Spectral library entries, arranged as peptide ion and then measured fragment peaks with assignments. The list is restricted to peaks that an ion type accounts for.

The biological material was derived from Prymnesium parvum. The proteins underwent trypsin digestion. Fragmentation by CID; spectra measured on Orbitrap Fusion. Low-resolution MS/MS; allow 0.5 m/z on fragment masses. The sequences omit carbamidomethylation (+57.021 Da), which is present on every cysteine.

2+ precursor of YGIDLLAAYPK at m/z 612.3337
#1 221.1 (18) [b2]
#2 244.2 (41) [y2]
#3 334.2 (16) [b3]
#4 407.3 (100) [y3]
#5 408.2 (16) [y3 M+1]
#6 449.2 (48) [b4]
#7 450.2 (6) [b4 M+1]
#8 478.3 (38) [y4]
#9 479.3 (7) [y4 M+1]
#10 502.3 (10) [y9++]
#11 544.3 (10) [b5-H2O]
#12 549.3 (94) [y5]
#13 550.3 (18) [y5 M+1]
#14 562.3 (41) [b5]
#15 563.3 (9) [b5 M+1]
#16 603.4 (8) [parent-H2O++]
#17 647.4 (9) [a6]
#18 662.4 (89) [y6]
#19 663.4 (23) [y6 M+1]
#20 675.4 (36) [b6]
#21 676.4 (11) [b6 M+1]
#22 746.4 (17) [b7]
#23 775.5 (40) [y7]
#24 776.5 (12) [y7 M+1]
#25 799.5 (6) [b8-H2O]
#26 817.5 (54) [b8]
#27 818.5 (22) [b8 M+1]
#28 890.6 (95) [y8]
#29 891.5 (42) [y8 M+1]
#30 980.6 (39) [b9]
#31 981.5 (21) [b9 M+1]
#32 1003.6 (23) [y9]
#33 1004.7 (11) [y9 M+1]
#34 1060.7 (16) [y10]
#35 1061.5 (8) [y10 M+1]
Certainty: 99%

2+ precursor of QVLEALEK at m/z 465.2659
#1 147.2 (2) [y1]
#2 200.2 (2) [a2]
#3 228.1 (2) [b2]
#4 276.1 (4) [y2]
#5 324.2 (7) [b3-NH3]
#6 351.7 (6) [y6++]
#7 389.2 (4) [y3]
#8 453.3 (11) [b4-NH3]
#9 456.2 (100) [parent-H2O++]
#10 460.3 (18) [y4]
#11 524.3 (4) [b5-NH3]
#12 589.3 (10) [y5]
#13 637.4 (2) [b6-NH3]
#14 702.4 (9) [y6]
#15 766.4 (2) [b7-NH3]
Certainty: 99%